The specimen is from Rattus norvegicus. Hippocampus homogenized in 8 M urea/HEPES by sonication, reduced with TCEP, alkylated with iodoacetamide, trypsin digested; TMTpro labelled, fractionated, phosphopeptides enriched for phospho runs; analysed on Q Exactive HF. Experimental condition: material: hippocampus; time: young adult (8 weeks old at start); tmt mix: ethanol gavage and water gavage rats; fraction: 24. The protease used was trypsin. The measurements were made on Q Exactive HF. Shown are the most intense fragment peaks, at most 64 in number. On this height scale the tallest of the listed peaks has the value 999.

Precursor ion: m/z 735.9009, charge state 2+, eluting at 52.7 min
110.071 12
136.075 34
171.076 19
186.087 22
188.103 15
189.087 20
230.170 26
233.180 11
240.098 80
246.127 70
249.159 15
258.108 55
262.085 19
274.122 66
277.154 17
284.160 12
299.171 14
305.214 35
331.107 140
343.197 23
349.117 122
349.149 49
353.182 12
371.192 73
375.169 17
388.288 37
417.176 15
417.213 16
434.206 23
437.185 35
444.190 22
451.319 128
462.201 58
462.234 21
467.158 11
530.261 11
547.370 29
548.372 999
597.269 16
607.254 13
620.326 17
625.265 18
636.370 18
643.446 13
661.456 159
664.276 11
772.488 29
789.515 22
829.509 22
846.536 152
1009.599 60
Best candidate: STC[Carbamidomethyl]LYGQLPK[TMTpro]
Conf.: 0.99
Not ruled out: n/a
PTMs: carbamidomethylation on C3 and a TMTpro tag on K10
Formula: C59[13C]7H108N14[15N]2O19S
Precursor error: -0.0 ppm
Intensity explained: 84%
Bonds covered: 8 of 9
Ions assigned: 136.075 is imm. Y, 171.076 is b2-H2O+, 186.087 is internal GQ, 189.087 is b2+, 246.127 is internal C[Carbamidomethyl]L-CO, 249.159 is internal LY-CO, 262.085 is internal TC[Carbamidomethyl], 274.122 is internal C[Carbamidomethyl]L, 277.154 is internal LY, 299.171 is internal GQL, 305.214 is intact tag, 331.107 is b3-H2O+, 349.117 is b3+, 349.149 is internal YGQ, 375.169 is internal TC[Carbamidomethyl]L, 434.206 is a4+, 437.185 is internal C[Carbamidomethyl]LY, 444.190 is b4-H2O+, 451.319 is y1+, 462.201 is b4+, 462.234 is internal LYGQ, 548.372 is y2+, 597.269 is a5+, 607.254 is b5-H2O+, 625.265 is b5+, 643.446 is y3-H2O+, 661.456 is y3+, 664.276 is b6-H2O+, 772.488 is y4-NH3+, 789.515 is y4+, 829.509 is y5-NH3+, 846.536 is y5+, 1009.599 is y6+